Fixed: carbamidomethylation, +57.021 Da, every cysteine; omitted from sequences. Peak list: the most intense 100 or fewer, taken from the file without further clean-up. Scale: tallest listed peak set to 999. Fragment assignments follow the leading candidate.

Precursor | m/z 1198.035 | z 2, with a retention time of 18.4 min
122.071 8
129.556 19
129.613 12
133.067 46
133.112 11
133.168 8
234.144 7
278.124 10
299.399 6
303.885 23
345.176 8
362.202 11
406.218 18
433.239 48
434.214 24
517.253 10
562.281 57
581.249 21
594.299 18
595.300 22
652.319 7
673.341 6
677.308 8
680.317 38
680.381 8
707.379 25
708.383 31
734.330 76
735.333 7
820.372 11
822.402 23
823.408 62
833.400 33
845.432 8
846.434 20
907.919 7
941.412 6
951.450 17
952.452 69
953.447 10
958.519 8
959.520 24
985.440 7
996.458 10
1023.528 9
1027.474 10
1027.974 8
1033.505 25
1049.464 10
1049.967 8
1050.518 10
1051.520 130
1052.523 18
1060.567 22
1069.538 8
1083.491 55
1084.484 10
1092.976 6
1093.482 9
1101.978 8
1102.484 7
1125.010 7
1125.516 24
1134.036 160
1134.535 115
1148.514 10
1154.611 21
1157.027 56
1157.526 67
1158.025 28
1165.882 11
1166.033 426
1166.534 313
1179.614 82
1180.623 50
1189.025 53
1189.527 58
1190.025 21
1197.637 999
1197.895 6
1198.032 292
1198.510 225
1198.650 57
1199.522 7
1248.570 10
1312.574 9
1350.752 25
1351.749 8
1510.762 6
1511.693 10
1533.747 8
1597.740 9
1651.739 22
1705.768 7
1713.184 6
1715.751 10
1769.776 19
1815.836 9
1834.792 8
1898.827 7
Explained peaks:
mz,ion
234.144,y2 +SK
362.202,y3 +Q
433.239,y4 +A
562.281,y5 +E
677.308,y6 +D
734.330,y7 +G
833.400,y8 +V
996.458,y9 +Y
1083.491,y10 +S
1511.693,y14
1715.751,y16 +GM[+15.9949]
907.919,y17^2 +V
581.249,b5
680.317,b6 +V
1312.574,b12
345.176,y3-NH3
820.372,b8-CH4SO
1248.570,b12-CH4SO
1597.740,b15-CH4SO
1769.776,b17-CH4SO
1898.827,b18-CH4SO
652.319,a6
1166.033,prec-CH4SO^2
1189.025,prec-H2O^2
1198.032,prec^2
735.333,y7 M+1
1166.534,prec-CH4SO^2 M+1
1189.527,prec-H2O^2 M+1
1190.025,prec-H2O^2 M+2
Candidate: [+27.9949]-HQGVMVGM[+15.9949]GQKDSYVGDEAQSK (confidence 0.85)
Explained intensity: 36%
Bonds covered: 12 of 21
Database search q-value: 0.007
Stretches of unproven order: H1-M5, G7-M8, G9-D12, S21-K22

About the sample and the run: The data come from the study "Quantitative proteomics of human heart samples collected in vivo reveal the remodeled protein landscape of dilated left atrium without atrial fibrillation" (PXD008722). Organism of origin: Homo sapiens. Sample conditions: material: right atrium biopsy; clinical group: mitral valve regurgitation; fraction: 3. Proteins were cut into peptides with trypsin. The instrument in this experiment was Q Exactive; ions were fragmented by HCD.